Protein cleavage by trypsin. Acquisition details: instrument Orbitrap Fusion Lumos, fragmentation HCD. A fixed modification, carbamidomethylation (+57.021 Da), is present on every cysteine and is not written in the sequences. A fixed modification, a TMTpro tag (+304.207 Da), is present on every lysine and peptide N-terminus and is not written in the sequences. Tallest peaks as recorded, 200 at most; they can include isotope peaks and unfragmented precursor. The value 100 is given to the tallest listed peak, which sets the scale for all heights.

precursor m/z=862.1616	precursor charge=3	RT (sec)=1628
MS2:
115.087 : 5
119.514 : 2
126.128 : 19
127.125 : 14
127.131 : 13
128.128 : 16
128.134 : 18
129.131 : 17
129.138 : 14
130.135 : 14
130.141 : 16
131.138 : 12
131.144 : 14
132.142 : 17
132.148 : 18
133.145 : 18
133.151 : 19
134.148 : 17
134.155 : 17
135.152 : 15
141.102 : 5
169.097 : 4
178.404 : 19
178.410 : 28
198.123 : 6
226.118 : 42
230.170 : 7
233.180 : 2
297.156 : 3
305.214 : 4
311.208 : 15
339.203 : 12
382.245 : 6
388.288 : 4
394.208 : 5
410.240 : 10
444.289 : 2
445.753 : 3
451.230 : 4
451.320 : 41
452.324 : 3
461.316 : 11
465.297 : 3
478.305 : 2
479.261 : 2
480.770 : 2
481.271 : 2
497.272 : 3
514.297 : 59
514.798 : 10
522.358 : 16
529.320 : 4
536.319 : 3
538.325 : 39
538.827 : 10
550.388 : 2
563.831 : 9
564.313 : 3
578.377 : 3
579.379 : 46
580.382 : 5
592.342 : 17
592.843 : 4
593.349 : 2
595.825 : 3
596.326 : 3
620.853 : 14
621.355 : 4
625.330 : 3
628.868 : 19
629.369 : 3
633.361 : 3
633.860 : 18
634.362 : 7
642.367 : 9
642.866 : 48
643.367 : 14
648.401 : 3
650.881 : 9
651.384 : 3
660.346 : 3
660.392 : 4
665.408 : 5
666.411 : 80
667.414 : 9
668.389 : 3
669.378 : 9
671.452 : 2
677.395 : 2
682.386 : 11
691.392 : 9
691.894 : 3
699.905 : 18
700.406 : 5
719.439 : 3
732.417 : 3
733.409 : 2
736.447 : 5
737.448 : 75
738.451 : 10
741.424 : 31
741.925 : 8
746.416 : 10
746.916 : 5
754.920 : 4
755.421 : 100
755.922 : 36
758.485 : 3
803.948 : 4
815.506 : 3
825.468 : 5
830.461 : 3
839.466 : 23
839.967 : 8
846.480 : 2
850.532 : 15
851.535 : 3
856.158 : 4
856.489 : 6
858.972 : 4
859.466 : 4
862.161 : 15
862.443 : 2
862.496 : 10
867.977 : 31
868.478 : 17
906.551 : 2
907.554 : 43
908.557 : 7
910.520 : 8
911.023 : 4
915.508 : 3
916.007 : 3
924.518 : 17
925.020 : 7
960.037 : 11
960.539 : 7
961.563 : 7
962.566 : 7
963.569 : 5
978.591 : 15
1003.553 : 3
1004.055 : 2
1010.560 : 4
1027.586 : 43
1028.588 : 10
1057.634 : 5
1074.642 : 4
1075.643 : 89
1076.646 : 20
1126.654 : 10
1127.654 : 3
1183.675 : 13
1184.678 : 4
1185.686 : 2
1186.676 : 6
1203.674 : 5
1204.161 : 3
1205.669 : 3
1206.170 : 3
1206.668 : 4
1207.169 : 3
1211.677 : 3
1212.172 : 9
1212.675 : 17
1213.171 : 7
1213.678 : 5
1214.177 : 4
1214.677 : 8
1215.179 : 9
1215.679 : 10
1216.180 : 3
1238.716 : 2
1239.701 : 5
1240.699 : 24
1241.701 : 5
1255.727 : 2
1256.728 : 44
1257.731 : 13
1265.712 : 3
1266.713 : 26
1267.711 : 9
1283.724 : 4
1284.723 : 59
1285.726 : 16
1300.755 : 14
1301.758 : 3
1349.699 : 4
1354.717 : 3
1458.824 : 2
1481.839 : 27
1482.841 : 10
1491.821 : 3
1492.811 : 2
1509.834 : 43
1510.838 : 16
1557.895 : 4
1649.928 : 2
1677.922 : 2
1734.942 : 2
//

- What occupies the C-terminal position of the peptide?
  K = lysine.

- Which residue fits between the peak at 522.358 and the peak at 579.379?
  The observed gap, 57.021, agrees with the residue mass of glycine (G), 57.021.

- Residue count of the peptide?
  It contains 21 residues.

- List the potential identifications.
  RPLSGPDVGTPQPAGLASGAK
Certainty: near certain
Runners-up: none found

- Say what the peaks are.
  451.32 y1, 522.36 y2, 579.38 y3, 666.41 y4, 737.45 y5, 850.53 y6, 907.55 y7, 978.59 y8, 1075.64 y9, 538.33 y9(2+), 1300.76 y11, 650.88 y11(2+), 1458.82 y13, 1557.90 y14, 461.32 b1, 671.45 b3, 758.49 b4, 815.51 b5, 1027.59 b7, 514.30 b7(2+), 1126.65 b8, 563.83 b8(2+), 1183.68 b9, 592.34 b9(2+), 1284.72 b10, 642.87 b10(2+), 691.39 b11(2+), 1509.83 b12, 755.42 b12(2+), 803.95 b13(2+), 1677.92 b14, 839.47 b14(2+), 1734.94 b15, 867.98 b15(2+), 924.52 b16(2+), 960.04 b17(2+), 1003.55 b18(2+), 648.40 y4-18, 719.44 y5-18, 961.56 y8-17, 1057.63 y9-18, 529.32 y9-18(2+), 1186.68 y10-17, 1283.72 y11-17, 642.37 y11-17(2+), 1010.56 b7-17, 1266.71 b10-18, 633.86 b10-18(2+), 682.39 b11-18(2+), 1491.82 b12-18, 746.42 b12-18(2+), 830.46 b14-18(2+), 858.97 b15-18(2+), 915.51 b16-18(2+), 1256.73 a10, 1481.84 a12, 1649.93 a14, 856.16 precursor-18(3+), 862.16 precursor(3+), 141.10 internal-PA-28, 169.10 internal-PA, 198.12 internal-PQ-28, 226.12 internal-PQ, 297.16 internal-QPA, 339.20 internal-PAGL, 394.21 internal-PQPA, 410.24 internal-PAGLA, 451.23 internal-PQPAG, 497.27 internal-PAGLAS, 564.31 internal-PQPAGL, 305.21 intact tag, 126.13 reporter, 127.13 reporter, 127.13 reporter, 128.13 reporter, 128.13 reporter, 129.13 reporter, 129.14 reporter, 130.14 reporter, 130.14 reporter, 131.14 reporter, 131.14 reporter, 132.14 reporter, 132.15 reporter, 133.15 reporter, 133.15 reporter, 134.15 reporter, 134.16 reporter, 135.15 reporter, 452.32 y1+i, 514.80 b7(2+)+i, 538.83 y9(2+)+i, 580.38 y3+i, 592.84 b9(2+)+i, 593.35 b9(2+)+2i, 634.36 b10-18(2+)+i, 643.37 b10(2+)+i, 651.38 y11(2+)+i, 667.41 y4+i, 691.89 b11(2+)+i, 738.45 y5+i, 746.92 b12-18(2+)+i, 755.92 b12(2+)+i, 839.97 b14(2+)+i, 851.54 y6+i, 856.49 precursor-18(3+)+i, 859.47 b15-18(2+)+i, 862.50 precursor(3+)+i, 868.48 b15(2+)+i, 908.56 y7+i, 916.01 b16-18(2+)+i, 925.02 b16(2+)+i, 960.54 b17(2+)+i, 962.57 y8-17+i, 963.57 y8-17+2i, 1004.06 b18(2+)+i, 1028.59 b7+i, 1076.65 y9+i, 1127.65 b8+i, 1184.68 b9+i, 1185.69 b9+2i, 1257.73 a10+i, 1267.71 b10-18+i, 1285.73 b10+i, 1301.76 y11+i, 1482.84 a12+i, 1510.84 b12+i